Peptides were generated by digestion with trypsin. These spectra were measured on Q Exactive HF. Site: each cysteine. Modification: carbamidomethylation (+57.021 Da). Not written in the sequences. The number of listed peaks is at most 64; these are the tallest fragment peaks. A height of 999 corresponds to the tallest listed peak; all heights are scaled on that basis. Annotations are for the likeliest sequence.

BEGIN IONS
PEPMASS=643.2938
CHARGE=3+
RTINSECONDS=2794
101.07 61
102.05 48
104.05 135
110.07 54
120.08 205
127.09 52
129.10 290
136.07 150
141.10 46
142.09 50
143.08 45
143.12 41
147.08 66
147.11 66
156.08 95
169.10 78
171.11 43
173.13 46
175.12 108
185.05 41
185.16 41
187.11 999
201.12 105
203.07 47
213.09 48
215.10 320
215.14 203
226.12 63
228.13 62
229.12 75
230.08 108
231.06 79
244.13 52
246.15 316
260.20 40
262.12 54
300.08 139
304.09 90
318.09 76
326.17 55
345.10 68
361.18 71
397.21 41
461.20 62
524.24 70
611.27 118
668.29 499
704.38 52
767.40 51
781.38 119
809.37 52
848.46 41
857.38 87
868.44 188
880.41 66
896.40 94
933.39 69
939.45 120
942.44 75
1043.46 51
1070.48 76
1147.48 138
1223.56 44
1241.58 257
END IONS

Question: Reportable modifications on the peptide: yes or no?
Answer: Modifications to report: none.

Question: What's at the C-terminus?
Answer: The residue is arginine (R).

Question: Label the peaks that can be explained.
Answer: 175.12: y1+ +R, 246.15: y2+ +A, 361.18: y3+ +D, 524.24: y4+ +Y, 611.27: y5+ +S, 668.29: y6+ +G, 781.38: y7+ +L, 896.40: y8+ +D, 1043.46: y9+ +F, 1241.58: y11+ +PT, 857.38: y15++, 215.10: b2+ +DV, 1147.48: b10+, 1223.56: y11-H2O+, 187.11: a2+, 143.12: internal-LG-CO, 171.11: internal-LG, 201.12: internal-DL-CO, 203.07: internal-DD-CO, 229.12: internal-DL, 230.08: internal-ND, 231.06: internal-DD, 244.13: internal-DK, 345.10: internal-NDD, 461.20: internal-PTFD, 120.08: imm(F), 136.07: imm(Y)

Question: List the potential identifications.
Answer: DVNDDKPTFDLGSYDAR (confidence 99%)

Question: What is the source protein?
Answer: Protocadherin-like protein (LOC116305706, A0A6P8J133, Actinia tenebrosa), residues 2532 to 2548.

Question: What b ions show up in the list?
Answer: b2 and b10.